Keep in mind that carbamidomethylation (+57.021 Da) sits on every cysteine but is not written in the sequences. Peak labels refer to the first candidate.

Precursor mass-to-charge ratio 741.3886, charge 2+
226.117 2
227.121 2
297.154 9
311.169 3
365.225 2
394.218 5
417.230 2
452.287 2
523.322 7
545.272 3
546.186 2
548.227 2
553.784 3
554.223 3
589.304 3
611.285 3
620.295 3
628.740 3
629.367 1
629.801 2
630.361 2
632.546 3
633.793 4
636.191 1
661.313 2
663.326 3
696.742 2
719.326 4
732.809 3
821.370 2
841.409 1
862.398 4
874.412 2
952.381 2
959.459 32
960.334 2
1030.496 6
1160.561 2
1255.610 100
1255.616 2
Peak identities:
  545.272 y5
  862.398 y8
  959.459 y9
  1030.496 y10
  1255.610 y12
  452.287 b4
  523.322 b5
  226.117 internal-PQ
  297.154 internal-PQA
Possible peptides:
1. ILPQAPPGYESPGR, 90%
Mass error: -3.2 ppm | Protein: Uncharacterized protein (CCNA_03773, A0A0H3CFW6) | Location: 303-316 | Taxon: Caulobacter vibrioides | Observed mass: 1480.763 Da | Residues the ladder does not order: P3-Q4, P7-Y9, E10-R14

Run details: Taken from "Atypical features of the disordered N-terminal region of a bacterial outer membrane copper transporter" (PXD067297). Source organism: Caulobacter vibrioides NA1000. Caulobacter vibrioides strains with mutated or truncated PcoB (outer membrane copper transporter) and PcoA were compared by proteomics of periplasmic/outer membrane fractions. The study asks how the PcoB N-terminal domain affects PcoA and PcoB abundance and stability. Sample details: strain: NA1000; medium: PYE. Proteins were subjected to digestion with trypsin. Mass spectrometer: timsTOF Pro.